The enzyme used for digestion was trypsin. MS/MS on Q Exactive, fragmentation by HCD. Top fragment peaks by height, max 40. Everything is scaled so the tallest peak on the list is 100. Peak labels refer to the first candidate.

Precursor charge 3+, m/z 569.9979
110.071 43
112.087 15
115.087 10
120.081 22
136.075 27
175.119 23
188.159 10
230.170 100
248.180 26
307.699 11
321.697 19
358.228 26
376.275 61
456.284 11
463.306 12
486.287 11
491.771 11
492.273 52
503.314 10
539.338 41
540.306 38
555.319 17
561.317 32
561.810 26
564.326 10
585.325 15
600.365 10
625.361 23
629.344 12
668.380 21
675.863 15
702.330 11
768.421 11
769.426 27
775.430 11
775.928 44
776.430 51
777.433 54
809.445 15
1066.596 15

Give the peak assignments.
112.087 is Imm-R-17 | 136.075 is Imm-Y | 230.170 is cleaved tag | 321.697 is b3(2+) | 358.228 is b1 | 376.275 is y1 | 486.287 is b2 | 539.338 is y2 | 564.326 is parent-17(3+) | 585.325 is b8(2+) | 625.361 is b3-17 | 668.380 is y3 | 769.426 is y4 | 809.445 is b5-17 | 1066.596 is y7

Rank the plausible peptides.
[TMT6plex]-QQRPSLTEYK[TMT6plex]
Assignment confidence: 99%